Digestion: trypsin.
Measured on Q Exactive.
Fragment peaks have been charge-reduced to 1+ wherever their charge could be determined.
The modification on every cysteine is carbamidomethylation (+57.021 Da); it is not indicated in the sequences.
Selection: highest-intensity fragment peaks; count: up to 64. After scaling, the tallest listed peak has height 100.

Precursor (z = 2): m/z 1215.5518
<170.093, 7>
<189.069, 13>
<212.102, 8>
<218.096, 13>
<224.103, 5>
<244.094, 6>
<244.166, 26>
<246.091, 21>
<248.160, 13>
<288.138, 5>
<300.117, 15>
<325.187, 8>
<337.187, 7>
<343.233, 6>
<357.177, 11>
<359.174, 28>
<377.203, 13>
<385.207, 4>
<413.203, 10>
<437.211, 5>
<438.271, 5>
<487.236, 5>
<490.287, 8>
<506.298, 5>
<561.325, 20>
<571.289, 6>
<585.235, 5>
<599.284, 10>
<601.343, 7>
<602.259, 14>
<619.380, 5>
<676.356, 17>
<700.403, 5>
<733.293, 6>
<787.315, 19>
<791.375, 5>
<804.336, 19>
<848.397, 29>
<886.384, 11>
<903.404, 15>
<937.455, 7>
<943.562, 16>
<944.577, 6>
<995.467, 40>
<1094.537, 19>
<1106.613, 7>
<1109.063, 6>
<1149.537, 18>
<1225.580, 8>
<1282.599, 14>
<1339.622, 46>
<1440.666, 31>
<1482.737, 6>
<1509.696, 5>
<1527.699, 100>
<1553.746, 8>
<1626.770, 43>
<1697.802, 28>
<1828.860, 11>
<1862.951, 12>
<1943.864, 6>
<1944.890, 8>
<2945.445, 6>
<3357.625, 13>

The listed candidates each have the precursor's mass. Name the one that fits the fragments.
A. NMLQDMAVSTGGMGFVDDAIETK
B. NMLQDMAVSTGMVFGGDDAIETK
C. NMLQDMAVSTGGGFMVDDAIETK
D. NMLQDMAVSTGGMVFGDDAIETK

The peptide is NMLQDMAVSTGGMVFGDDAIETK (D). The counts of b and y ions that match are 23 for A, 22 for B, 22 for C and 25 for D.

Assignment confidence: 0.99
Peaks accounted for:
ion	m/z
int GM	189.069
a2	218.096
int QD	244.094
b2	246.091
y2	248.160
int GMV	288.138
int LQD	357.177
b3	359.174
y3	377.203
b4	487.236
y4	490.287
y5	561.325
b5-NH3	585.235
b5	602.259
y6	676.356
b6	733.293
b7-NH3	787.315
y7	791.375
b7	804.336
y8	848.397
b8-NH3	886.384
b8	903.404
y9	995.467
y10	1094.537
y22-H2O^2+	1149.537
y11	1225.580
y12	1282.599
y13	1339.622
y14	1440.666
y15-H2O	1509.696
y15	1527.699
y16	1626.770
y17	1697.802
y18	1828.860
y19	1943.864